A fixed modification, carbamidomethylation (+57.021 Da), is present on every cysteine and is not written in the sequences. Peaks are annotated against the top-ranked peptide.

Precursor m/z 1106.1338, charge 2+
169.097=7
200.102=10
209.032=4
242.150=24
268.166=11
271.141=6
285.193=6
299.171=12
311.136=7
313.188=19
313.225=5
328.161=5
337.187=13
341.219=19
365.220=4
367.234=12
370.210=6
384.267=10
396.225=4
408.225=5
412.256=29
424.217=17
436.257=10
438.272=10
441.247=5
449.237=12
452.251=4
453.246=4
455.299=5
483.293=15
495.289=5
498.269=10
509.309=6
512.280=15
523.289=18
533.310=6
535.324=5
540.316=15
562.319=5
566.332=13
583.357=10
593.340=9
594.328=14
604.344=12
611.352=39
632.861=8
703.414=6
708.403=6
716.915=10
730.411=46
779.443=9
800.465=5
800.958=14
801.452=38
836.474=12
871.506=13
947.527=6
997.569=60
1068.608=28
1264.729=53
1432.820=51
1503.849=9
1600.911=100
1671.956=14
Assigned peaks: 1503.849 = y15, 1600.911 = y16, 800.958 = y16++, 1671.956 = y17, 242.150 = b3, 341.219 = b4, 412.256 = b5, 540.316 = b6, 611.352 = b7, 708.403 = b8, 1068.608 = y22-H2O++, 523.289 = b6-NH3, 593.340 = b7-H2O, 594.328 = b7-NH3, 313.225 = a4, 583.357 = a7, 268.166 = int PVA, 271.141 = int AQA, 299.171 = int VAQ, 365.220 = int PPVA, 367.234 = int VAPV, 370.210 = int VAQA, 436.257 = int PVAPA, 535.324 = int PVAPVA
ID: GALVAQAPQPPVAPVAPAITSQK
Match confidence: fairly confident, 90%
Chemical formula: C100H167N27O29 | Calculated mass: 2210.2423 Da | Share of listed intensity explained: 43% | Cleavages seen: 6 of 22 | Order not shown by the fragments: G1-L3, Q9-K23

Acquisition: The specimen is from Burkholderia sp. H5.7(2011). Recorded for this sample: strain: SRS-46; genome: SAMN08567954; material: cells; treatment: untreated (no uranium); dose: 0 µM uranium; time: 1 day; medium: 4 M medium with 0.04% yeast extract. Cleaved with trypsin. Spectra from Q Exactive.